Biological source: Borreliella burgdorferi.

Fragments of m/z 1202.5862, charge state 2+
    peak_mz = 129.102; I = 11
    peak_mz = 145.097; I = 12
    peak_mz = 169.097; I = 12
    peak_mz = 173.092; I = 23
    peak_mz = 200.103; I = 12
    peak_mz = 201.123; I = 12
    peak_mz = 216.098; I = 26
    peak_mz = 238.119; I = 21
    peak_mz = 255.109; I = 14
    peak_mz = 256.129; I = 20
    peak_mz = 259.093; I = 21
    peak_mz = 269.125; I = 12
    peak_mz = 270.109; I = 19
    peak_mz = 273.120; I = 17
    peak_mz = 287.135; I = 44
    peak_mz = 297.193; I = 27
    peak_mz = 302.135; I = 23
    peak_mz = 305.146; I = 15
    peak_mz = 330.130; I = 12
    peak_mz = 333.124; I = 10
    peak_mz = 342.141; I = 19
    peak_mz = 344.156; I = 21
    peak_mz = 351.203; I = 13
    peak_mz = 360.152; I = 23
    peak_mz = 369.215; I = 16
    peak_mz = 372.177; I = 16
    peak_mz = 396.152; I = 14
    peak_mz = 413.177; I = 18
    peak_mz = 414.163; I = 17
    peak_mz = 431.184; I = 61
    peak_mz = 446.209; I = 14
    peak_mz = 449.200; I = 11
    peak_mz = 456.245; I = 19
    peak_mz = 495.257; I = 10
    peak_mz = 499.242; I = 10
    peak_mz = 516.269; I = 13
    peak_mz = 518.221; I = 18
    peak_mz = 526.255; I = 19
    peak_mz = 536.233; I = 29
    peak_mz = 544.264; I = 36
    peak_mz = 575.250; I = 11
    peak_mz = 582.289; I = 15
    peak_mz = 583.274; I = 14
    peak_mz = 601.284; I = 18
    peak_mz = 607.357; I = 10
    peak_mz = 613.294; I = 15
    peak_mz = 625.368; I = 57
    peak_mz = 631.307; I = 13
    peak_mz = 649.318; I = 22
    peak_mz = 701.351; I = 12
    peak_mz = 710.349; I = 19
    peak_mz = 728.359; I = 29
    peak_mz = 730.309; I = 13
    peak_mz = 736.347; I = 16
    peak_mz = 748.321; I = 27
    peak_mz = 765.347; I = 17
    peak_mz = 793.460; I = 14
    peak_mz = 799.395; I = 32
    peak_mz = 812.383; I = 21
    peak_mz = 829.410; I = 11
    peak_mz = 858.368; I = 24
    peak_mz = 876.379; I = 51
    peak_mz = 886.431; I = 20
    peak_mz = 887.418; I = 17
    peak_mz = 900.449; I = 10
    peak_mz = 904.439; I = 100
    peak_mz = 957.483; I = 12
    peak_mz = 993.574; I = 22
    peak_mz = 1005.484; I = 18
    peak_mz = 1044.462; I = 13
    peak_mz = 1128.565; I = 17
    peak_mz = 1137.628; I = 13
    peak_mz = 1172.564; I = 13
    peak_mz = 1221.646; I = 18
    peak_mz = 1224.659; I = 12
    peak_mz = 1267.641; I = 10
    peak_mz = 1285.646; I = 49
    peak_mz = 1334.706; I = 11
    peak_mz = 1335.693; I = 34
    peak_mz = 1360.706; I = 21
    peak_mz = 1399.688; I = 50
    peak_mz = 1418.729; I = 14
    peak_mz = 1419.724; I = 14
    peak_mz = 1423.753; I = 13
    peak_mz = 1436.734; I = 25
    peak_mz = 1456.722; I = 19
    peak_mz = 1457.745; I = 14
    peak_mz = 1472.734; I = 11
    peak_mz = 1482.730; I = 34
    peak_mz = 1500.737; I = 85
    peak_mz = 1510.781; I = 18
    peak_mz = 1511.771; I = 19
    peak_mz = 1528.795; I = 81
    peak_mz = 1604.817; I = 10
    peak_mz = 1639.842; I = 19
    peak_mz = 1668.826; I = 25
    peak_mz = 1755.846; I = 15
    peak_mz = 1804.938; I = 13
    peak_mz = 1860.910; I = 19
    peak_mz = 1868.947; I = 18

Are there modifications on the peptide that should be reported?
Yes; oxidation on M7.

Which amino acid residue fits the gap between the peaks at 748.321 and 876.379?
The interval measures 128.058 and matches glutamine (Q), residue mass 128.059.

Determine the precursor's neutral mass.
Neutral mass: 2403.158 Da; formula: (m/z − 1.00728) × 2.

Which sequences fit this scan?
TAEELGM(+15.99)QPAKINTPASLSGSQAS
Reliability: high
Competing matches: none close

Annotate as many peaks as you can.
{"y3": 305.146, "y5": 449.200, "y6": 536.233, "y7": 649.318, "y8": 736.347, "y10": 904.439, "y11": 1005.484, "y14": 1360.706, "y16": 1528.795, "y19": 1860.910, "b2": 173.092, "b3": 302.135, "b5": 544.264, "b6": 601.284, "b7": 748.321, "b8": 876.379, "b10": 1044.462, "b11": 1172.564, "b12": 1285.646, "b13": 1399.688, "b14": 1500.737, "b15²⁺": 799.395, "b16": 1668.826, "b17": 1755.846, "b18": 1868.947, "y3-H2O": 287.135, "y6-H2O": 518.221, "y7-H2O": 631.307, "y10-H2O": 886.431, "y10-NH3": 887.418, "y16-H2O": 1510.781, "y16-NH3": 1511.771, "y17-NH3": 1639.842, "b5-H2O": 526.255, "b6-H2O": 583.274, "b7-H2O": 730.309, "b8-CH4SO": 812.383, "b8-H2O": 858.368, "b12-CH4SO": 1221.646, "b12-H2O": 1267.641, "b13-CH4SO": 1335.693, "b14-CH4SO": 1436.734, "b14-H2O": 1482.730, "b16-CH4SO": 1604.817, "b18-CH4SO": 1804.938, "a2": 145.097, "a5": 516.269, "a14": 1472.734, "internal PA": 169.097, "internal QA": 200.103, "internal SL": 201.123, "internal NT": 216.098, "internal PAS-H2O": 238.119, "internal GSQ-H2O": 255.109, "internal PAS": 256.129, "internal EE": 259.093, "internal GSQ": 273.120, "internal PAK": 297.193, "internal AEE": 330.130, "internal GM(+15.99)Q": 333.124, "internal GSQA": 344.156, "internal SGSQ": 360.152, "internal PASL": 369.215, "internal EEL": 372.177, "internal LGM(+15.99)Q": 446.209, "internal PASLS": 456.245, "internal PAKINT": 625.368}

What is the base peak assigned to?
The ion at m/z 904.439 is y10, corresponding to the last 10 residues (PASLSGSQAS), charge 1+.